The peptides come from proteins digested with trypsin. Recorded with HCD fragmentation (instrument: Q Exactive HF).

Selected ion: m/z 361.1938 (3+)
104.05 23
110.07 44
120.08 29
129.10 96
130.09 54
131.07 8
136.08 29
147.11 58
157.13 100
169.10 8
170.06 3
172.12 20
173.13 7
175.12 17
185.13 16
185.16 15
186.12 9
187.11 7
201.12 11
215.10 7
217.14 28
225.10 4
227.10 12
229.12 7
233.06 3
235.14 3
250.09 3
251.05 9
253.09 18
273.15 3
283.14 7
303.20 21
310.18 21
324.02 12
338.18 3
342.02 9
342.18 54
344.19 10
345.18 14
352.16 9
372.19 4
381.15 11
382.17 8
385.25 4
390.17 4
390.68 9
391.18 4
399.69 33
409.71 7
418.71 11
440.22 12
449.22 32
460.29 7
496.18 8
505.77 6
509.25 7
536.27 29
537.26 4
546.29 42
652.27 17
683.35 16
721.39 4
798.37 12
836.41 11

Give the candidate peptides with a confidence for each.
ALVDHGADGVK [99%]

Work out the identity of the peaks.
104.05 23 ?
110.07 44 Imm-H
120.08 29 ?
129.10 96 y1-H2O
130.09 54 y1-NH3
131.07 8 ?
136.08 29 ?
147.11 58 y1
157.13 100 a2
169.10 8 ?
170.06 3 ?
172.12 20 ?
173.13 7 ?
175.12 17 ?
185.13 16 b2
185.16 15 ?
186.12 9 ?
187.11 7 internal VD-CO
201.12 11 ?
215.10 7 internal VD
217.14 28 ?
225.10 4 internal DH-CO
227.10 12 ?
229.12 7 ?
233.06 3 ?
235.14 3 ?
250.09 3 ?
251.05 9 ?
253.09 18 internal DH
273.15 3 ?
283.14 7 ?
303.20 21 y3
310.18 21 ?
324.02 12 ?
338.18 3 ?
342.02 9 ?
342.18 54 y7^2
344.19 10 ?
345.18 14 ?
352.16 9 internal VDH
372.19 4 ?
381.15 11 internal DHGA
382.17 8 ?
385.25 4 ?
390.17 4 ?
390.68 9 y8-H2O^2
391.18 4 y8-NH3^2
399.69 33 y8^2
409.71 7 ?
418.71 11 ?
440.22 12 y9-H2O^2
449.22 32 y9^2
460.29 7 ?
496.18 8 ?
505.77 6 y10^2
509.25 7 ?
536.27 29 ?
537.26 4 ?
546.29 42 y6
652.27 17 ?
683.35 16 y7
721.39 4 ?
798.37 12 y8
836.41 11 ?